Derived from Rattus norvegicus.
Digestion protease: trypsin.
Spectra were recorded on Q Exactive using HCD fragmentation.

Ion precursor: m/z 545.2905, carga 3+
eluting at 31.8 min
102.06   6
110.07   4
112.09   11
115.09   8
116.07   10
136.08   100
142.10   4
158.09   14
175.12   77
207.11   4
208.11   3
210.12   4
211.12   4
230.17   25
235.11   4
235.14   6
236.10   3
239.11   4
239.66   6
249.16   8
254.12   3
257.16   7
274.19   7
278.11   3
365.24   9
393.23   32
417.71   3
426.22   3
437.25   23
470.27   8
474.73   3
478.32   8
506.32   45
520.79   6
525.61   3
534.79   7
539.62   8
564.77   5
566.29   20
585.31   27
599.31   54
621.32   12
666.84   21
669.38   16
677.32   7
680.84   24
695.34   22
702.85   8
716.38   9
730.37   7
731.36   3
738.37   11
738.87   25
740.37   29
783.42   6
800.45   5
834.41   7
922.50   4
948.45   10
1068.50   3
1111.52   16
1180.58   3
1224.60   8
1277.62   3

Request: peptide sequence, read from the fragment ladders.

Given a precursor m/z of 545.2905 and a charge of 3+, the neutral mass equals 1632.850 Da.

y series, C-terminal residue first, counted from water plus a proton (19.018):
y1 175.12: +156.10 = R
y2 274.19: +99.07 = V
y3 437.25: +163.06 = Y
y4 566.29: +129.04 = E
y5 695.34: +129.05 = E
Spacing between the final y ion and MH+: 938.52 = a gap (residues unknown)

The b series is read from the N-terminus and starts from a proton (1.007):
b1 393.23: +392.22 = Y with the terminal +229.16
b2 506.32: +113.09 = L/I
b3 669.38: +163.06 = Y
b4 783.42: +114.04 = N

Between the cleavages of b 783.42 and y 695.34, by the precursor mass: 156.10 = R

The peptide assignment is [+229.1629]-YIYNREEYVR, for which the calculated mass is 1632.846 Da. Caveat: nothing in these steps tells L from I.

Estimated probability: 99%
Ion assignments: 136.08 [imm Y]; 175.12 [y(1)]; 599.31 [b(7)++]; 506.32 [b(2)]; 393.23 [b(1)]; 230.17 [tag ion]; 680.84 [b(8)++]; 437.25 [y(3)]; 695.34 [y(5)]; 566.29 [y(4)]; 1111.52 [y(8)-NH3]; 669.38 [b(3)]; 158.09 [y(1)-NH3]; 621.32 [y(9)++]; 112.09 [imm R-NH3]; 948.45 [y(7)-NH3]; 365.24 [a(1)]; 1224.60 [y(9)-NH3]; 478.32 [a(2)]; 539.62 [precursor-NH3+++]; 470.27 [b(5)++]; 274.19 [y(2)]; 677.32 [y(5)-H2O]; 257.16 [y(2)-NH3]; 730.37 [b(9)++]; 534.79 [b(6)++]; 834.41 [y(6)-NH3]; 783.42 [b(4)]; 102.06 [imm E]; 564.77 [y(8)++]; 922.50 [b(5)-NH3]; 417.71 [y(6)-NH3++]; 278.11 [YN internal]; 426.22 [y(6)++]; 474.73 [y(7)-NH3++]; 1180.58 [b(7)-NH3]